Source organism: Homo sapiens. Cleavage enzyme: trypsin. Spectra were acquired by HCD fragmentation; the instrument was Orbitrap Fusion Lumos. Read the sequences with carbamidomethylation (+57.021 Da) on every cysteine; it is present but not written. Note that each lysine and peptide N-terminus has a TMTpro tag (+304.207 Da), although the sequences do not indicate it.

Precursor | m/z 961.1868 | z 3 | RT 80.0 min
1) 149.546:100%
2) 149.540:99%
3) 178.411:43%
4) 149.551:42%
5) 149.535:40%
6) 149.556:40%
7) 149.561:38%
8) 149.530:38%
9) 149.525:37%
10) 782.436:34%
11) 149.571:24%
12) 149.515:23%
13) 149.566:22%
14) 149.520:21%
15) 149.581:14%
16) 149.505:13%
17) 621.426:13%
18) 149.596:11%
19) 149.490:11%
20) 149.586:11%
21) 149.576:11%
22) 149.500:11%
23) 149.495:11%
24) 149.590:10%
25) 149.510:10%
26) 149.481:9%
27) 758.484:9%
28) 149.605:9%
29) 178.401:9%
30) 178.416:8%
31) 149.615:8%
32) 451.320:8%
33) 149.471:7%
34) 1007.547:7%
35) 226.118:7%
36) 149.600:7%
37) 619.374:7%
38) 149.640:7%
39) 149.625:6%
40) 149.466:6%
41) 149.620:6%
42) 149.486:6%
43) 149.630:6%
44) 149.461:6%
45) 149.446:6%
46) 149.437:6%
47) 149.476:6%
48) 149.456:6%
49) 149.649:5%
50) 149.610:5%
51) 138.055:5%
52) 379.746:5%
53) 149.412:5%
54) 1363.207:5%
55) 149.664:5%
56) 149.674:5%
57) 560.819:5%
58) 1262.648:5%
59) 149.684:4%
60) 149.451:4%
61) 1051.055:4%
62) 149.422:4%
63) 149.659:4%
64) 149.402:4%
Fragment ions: b5+ (782.436), y3+ (621.426), y4+ (758.484), y1+ (451.320), b7+ (1007.547), b4+ (619.374), y4++ (379.746), y9+ (1262.648)
First choice: TGVGYPQLSAVIECADSAHGLK, 0.90
Modified residues: only the fixed ones | Elemental formula: C114[13C]14H207N29[15N]4O39S | Calculated mass: 2880.5301 Da | Precursor mass error: +2.9 ppm | Organism: Homo sapiens | Neutral mass: 2880.539 Da | Order not fixed by the main ion series: T1-G4, P6-Q7, L8-E13, C14-A18, G20-L21